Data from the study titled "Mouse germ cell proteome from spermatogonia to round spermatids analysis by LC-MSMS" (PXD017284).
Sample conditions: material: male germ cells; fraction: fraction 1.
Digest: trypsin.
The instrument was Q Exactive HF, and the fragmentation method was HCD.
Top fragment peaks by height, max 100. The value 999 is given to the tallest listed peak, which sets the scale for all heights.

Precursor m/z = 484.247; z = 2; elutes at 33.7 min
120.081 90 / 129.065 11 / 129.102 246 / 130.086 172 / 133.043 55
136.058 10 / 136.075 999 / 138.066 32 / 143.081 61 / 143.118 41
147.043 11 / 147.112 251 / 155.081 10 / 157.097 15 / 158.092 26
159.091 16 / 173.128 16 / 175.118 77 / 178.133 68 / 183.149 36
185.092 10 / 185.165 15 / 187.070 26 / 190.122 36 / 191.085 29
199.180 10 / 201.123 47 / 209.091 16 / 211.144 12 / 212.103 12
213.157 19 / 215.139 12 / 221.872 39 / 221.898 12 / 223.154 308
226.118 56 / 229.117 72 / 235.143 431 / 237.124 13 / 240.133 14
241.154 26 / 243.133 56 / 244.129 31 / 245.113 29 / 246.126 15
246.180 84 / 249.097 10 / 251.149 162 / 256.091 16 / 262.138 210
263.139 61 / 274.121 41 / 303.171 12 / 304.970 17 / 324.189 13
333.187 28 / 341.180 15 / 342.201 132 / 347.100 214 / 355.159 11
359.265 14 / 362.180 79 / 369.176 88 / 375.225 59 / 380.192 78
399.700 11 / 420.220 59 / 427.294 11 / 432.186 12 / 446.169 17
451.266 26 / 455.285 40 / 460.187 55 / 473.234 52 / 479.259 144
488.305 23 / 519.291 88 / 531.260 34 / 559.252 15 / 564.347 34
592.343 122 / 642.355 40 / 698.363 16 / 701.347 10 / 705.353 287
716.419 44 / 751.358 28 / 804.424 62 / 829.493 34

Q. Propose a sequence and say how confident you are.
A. YVGEC(cam)IVK
Posterior probability: 99%

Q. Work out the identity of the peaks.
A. [(147.112, "y1"), (246.180, "y2"), (359.265, "y3"), (519.291, "y4"), (705.353, "y6"), (804.424, "y7"), (263.139, "b2"), (129.102, "y1-H2O"), (130.086, "y1-NH3"), (235.143, "a2"), (347.100, "internal GEC(cam)"), (446.169, "internal VGEC(cam)"), (460.187, "internal GEC(cam)I"), (133.043, "immonium C(cam)"), (136.075, "immonium Y")]
Another precursor seems to contribute: HIEVLIDK [z=2] - b2 251.149, y2 262.138, y3 375.225, b3 380.192, b4 479.259, y4 488.305, b5 592.343, y6 716.419